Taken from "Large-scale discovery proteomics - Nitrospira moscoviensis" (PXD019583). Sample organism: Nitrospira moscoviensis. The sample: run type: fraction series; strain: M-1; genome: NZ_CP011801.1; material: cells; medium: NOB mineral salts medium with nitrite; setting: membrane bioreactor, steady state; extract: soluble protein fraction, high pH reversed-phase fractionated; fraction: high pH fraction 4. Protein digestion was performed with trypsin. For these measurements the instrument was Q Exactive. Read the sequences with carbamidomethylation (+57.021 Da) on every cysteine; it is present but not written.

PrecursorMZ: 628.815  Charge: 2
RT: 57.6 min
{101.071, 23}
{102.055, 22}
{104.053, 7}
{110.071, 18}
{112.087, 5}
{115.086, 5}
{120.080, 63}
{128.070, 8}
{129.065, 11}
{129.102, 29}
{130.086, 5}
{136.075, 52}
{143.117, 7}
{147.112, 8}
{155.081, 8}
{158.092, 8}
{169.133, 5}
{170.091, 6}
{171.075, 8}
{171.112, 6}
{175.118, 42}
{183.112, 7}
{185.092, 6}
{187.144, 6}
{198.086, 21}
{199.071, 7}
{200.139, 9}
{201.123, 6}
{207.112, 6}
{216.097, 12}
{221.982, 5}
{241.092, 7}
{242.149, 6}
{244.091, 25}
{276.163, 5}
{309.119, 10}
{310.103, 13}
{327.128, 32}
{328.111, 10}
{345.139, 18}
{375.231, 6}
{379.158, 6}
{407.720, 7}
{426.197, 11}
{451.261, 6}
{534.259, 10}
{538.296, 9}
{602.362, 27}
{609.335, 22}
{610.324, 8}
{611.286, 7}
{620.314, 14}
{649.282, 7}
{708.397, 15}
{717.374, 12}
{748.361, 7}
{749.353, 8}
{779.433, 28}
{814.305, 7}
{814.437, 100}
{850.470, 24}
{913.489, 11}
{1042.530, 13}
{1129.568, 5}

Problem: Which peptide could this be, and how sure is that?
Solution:
  AGDYAAVASLYR [99%]

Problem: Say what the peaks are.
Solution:
- Imm-Y, 136.075
- y1, 175.118
- y7, 779.433
- b3, 244.091
- y8, 850.470
- a2, 101.071
- y5, 609.335
- y6, 708.397
- a3, 216.097
- b2, 129.065
- y4, 538.296
- y1-NH3, 158.092
- int(AAV), 242.149
- y3, 451.261
- Imm-R-NH3, 112.087

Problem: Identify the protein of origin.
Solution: HEAT repeat domain-containing protein (NITMOv2_1181, A0A0K2GAI1), residues 42 to 53.

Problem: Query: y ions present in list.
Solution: y1, y3, y4, y5, y6, y7 and y8.

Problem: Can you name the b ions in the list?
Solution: b2 and b3.

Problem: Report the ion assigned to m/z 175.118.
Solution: The peak at m/z 175.118 belongs to y1, i.e. the last residue (R), charge 1+.